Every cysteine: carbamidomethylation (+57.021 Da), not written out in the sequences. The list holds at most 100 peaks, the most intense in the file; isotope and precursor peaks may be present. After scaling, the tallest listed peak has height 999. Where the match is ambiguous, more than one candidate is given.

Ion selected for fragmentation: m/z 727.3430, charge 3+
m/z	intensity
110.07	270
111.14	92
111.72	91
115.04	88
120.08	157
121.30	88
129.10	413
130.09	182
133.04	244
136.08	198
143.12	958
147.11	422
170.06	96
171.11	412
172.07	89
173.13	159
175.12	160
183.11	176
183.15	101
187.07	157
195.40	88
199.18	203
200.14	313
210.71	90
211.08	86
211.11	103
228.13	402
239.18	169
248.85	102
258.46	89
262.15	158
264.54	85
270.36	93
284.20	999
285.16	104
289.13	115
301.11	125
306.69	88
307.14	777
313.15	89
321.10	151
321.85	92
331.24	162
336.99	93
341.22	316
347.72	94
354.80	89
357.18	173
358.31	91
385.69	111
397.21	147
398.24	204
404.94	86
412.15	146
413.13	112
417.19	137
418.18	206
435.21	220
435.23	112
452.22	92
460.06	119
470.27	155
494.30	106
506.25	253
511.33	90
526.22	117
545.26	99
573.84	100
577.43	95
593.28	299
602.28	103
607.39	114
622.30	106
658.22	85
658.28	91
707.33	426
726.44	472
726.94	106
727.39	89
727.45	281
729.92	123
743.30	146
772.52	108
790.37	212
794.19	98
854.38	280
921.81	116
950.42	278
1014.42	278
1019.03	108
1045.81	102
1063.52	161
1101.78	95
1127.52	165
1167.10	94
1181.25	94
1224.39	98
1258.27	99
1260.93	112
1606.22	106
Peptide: GIIINLENGELCM(+15.99)NSAQCK 90%
Modifications: oxidation on M13
Calculated mass: 2179.0072 Da
Precursor mass error: +0.0 ppm
Share of listed intensity explained: 38%
Marked peaks:
284.20,b3
143.12,a2
307.14,y2
147.11,y1
129.10,y1-H2O
171.11,b2
341.22,int. IIN
593.28,y5
506.25,y4
133.04,immonium C(cam)
435.21,y3
418.18,y3-NH3
130.09,y1-NH3
357.18,int. NLE
470.27,int. INLE
417.19,y3-H2O
301.11,int. ENG
289.13,y2-H2O
607.39,b6-NH3
494.30,b5-NH3
511.33,b5

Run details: The sample was taken from Homo sapiens. Conditions of this sample: clinical group: histologically normal; time: adult; material: pancreas; extract: SDS-PAGE gel protein fractionation; method: gel fractionation, LTQ Orbitrap Elite; fraction: 23. Peptides were produced with trypsin as the protease. MS2 fragmentation method: HCD.